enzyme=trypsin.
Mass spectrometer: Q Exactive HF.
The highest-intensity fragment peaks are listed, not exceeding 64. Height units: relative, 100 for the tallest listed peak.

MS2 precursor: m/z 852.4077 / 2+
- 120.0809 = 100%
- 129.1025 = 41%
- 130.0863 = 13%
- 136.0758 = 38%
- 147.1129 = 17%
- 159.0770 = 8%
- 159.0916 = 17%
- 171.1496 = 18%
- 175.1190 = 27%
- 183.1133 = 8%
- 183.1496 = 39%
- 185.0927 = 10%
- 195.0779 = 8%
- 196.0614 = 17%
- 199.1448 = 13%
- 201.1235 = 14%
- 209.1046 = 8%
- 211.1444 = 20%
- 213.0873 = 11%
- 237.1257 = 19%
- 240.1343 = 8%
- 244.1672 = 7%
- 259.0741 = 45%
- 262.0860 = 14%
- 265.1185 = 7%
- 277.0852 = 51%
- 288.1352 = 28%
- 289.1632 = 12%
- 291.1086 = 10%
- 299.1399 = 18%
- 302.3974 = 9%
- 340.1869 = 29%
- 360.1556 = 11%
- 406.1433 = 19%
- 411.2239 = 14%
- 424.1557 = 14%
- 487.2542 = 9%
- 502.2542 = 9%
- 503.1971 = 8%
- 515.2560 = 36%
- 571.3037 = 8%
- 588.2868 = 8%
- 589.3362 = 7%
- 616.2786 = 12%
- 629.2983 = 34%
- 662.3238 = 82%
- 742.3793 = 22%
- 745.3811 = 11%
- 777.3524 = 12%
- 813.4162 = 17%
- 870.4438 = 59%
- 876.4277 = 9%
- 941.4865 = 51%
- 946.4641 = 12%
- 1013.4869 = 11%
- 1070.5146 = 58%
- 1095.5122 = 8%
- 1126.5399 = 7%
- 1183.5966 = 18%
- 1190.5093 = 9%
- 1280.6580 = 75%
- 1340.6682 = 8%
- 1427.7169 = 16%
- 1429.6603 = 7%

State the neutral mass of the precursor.
That works out to 1702.801 Da: (m/z − 1.00728) × 2.

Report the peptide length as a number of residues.
15 amino acid residues.

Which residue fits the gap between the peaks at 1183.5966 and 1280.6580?
With a residue mass of 97.0528, proline (P) matches the gap of 97.0614.

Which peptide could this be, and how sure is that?
EM(ox)FPIEAGAINPENR
Probability: 0.99

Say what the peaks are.
120.0809 immonium F; 175.1190 y1; 183.1496 internal PI-CO; 211.1444 internal PI; 213.0873 b2-CH4SO; 259.0741 b2-H2O; 277.0852 b2; 289.1632 y2; 340.1869 internal PIE; 360.1556 b3-CH4SO; 406.1433 b3-H2O; 411.2239 internal PIEA; 424.1557 b3; 487.2542 internal FPIE; 503.1971 b4-H2O; 515.2560 y4; 616.2786 b5-H2O; 629.2983 y5; 742.3793 y6; 813.4162 y7; 870.4438 y8; 941.4865 y9; 1070.5146 y10; 1183.5966 y11; 1280.6580 y12; 1427.7169 y13

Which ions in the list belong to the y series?
y1, y2, y4, y5, y6, y7, y8, y9, y10, y11, y12 and y13.

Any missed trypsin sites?
Missed sites: 0.

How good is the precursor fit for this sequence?
Taking 852.4065 as the calculated m/z, the error equals +1.4 ppm.

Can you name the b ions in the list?
b2 and b3.